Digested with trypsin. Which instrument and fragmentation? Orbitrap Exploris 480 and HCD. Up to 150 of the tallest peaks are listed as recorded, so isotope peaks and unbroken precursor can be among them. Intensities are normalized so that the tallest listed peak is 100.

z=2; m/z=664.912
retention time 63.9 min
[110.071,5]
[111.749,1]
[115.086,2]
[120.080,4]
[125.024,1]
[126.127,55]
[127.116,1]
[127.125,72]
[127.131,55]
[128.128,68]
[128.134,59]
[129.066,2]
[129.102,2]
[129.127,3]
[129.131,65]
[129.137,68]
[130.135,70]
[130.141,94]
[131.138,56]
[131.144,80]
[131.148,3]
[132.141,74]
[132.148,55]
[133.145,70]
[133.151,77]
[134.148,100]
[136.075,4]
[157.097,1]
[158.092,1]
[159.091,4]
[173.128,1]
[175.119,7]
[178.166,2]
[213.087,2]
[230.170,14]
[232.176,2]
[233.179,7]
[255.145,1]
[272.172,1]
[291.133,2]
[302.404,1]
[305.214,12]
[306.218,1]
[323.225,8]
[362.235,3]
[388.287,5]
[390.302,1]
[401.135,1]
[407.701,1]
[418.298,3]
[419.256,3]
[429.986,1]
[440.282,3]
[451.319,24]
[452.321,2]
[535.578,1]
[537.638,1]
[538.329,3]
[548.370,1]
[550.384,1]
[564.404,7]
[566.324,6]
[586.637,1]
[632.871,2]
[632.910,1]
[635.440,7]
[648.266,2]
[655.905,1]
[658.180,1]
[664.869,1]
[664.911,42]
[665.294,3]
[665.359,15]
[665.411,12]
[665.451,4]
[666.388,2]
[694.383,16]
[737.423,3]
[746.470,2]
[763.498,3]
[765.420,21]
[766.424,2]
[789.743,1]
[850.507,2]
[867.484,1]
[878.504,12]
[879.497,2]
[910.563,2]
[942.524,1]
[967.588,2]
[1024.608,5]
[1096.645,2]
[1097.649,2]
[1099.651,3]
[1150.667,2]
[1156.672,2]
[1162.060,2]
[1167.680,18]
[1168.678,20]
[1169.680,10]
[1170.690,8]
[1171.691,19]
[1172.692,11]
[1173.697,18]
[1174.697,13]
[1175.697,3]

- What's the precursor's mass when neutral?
  The neutral mass is 1327.809 Da, from (m/z − 1.00728) × 2.

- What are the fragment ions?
  immonium F 120.080, reporter ion 126.127, reporter ion 127.125, reporter ion 127.131, reporter ion 128.128, reporter ion 128.134, reporter ion 129.127, reporter ion 129.131, reporter ion 129.137, reporter ion 130.135, reporter ion 130.141, reporter ion 131.138, reporter ion 131.144, reporter ion 131.148, reporter ion 132.141, reporter ion 132.148, reporter ion 133.145, reporter ion 133.151, reporter ion 134.148, intact tag 305.214, intact tag M+1 306.218, b1 362.235, b2 419.256, y1 451.319, y1 M+1 452.321, a3 538.329, y2 564.404, b3 566.324, y3 635.440, precursor-18(2+) 655.905, precursor(2+) 664.911, precursor(2+) M+1 665.411, a4 666.388, b4 694.383, a5 737.423, y4-17 746.470, y4 763.498, b5 765.420, b5 M+1 766.424, a6 850.507, b6 878.504, y5 910.563, y6 967.588

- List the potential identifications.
  (+304.21)-GGFQALK(+304.21)
Estimated confidence: confident, 99%

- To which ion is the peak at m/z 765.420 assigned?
  Assignment for m/z 765.420: b5, i.e. the first 5 residues (GGFQA), charge 1+.

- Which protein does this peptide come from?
  Anthrax toxin receptor 2 (ANTXR2, P58335), residues 201 to 207.

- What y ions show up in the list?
  y1, y2, y3, y4, y5 and y6.